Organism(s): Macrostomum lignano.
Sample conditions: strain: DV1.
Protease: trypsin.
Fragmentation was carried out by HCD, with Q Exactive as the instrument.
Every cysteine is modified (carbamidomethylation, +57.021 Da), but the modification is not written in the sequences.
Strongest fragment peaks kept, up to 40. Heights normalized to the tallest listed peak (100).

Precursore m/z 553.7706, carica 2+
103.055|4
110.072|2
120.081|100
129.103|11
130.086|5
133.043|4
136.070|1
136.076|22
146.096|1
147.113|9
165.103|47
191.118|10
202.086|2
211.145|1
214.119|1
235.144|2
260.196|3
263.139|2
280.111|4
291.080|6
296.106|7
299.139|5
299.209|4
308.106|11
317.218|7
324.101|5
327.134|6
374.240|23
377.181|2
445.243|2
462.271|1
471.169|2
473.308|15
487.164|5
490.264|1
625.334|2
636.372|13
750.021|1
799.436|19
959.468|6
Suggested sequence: FCYYVGGLK, probability 99%
Elemental formula: C53H75N11O13S
Explained intensity: 78%
Order taken from the database: none
Peak identities: {"Imm-F": 120.081, "y(1)-H2O+": 129.103, "y(1)-NH3+": 130.086, "Imm-C(cam)": 133.043, "Imm-Y": 136.076, "y(1)+": 147.113, "internal-VGG": 214.119, "internal-YV-CO": 235.144, "y(2)+": 260.196, "internal-YV": 263.139, "a(2)+": 280.111, "internal-CY-CO": 296.106, "internal-YY-CO": 299.139, "y(3)-H2O+": 299.209, "b(2)+": 308.106, "y(3)+": 317.218, "internal-CY": 324.101, "internal-YY": 327.134, "y(4)+": 374.240, "internal-YVGG": 377.181, "b(3)+": 471.169, "y(5)+": 473.308, "internal-CYY": 487.164, "y(6)+": 636.372, "y(7)+": 799.436, "y(8)+": 959.468}